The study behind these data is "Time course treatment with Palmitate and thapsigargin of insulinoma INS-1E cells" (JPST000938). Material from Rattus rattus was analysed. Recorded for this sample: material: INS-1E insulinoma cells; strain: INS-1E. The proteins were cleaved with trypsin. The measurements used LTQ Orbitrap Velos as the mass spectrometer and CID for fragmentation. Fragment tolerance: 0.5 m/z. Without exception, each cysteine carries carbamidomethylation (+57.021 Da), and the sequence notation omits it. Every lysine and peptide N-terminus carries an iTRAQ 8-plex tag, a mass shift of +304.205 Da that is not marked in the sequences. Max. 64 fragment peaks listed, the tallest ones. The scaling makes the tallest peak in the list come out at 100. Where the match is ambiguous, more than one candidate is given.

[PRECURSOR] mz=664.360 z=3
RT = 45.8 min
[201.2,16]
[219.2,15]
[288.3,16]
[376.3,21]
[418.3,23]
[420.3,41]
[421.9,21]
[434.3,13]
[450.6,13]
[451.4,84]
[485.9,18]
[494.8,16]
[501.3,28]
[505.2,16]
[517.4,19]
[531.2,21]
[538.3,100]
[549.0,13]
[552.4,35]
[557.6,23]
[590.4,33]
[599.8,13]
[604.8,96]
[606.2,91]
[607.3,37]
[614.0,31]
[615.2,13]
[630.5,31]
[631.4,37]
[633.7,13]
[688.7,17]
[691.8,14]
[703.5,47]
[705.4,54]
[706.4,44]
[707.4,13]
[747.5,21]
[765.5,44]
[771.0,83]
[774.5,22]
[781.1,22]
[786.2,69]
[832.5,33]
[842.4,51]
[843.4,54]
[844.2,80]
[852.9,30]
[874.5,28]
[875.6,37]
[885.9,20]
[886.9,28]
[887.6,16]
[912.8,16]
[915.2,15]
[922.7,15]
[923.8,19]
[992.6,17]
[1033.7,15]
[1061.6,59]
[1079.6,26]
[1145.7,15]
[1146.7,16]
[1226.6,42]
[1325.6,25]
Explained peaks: 451.4 (y1) | 538.3 (y2) | 765.5 (y4) | 434.3 (b1) | 590.4 (b3) | 703.5 (b4) | 832.5 (b5) | 992.6 (b6) | 1079.6 (b7) | 1226.6 (b8) | 614.0 (b8(2+)) | 1325.6 (b9) | 771.0 (b11(2+)) | 747.5 (y4-18) | 604.8 (b8-18(2+))
Shortlist: {"EGVIECSFVQSK": "99%"}
Modified residues: only the fixed ones | Calculated monoisotopic mass: 1990.0655 Da | Bond coverage: 10 of 11 | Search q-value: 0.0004 | Neutral mass: 1990.058 Da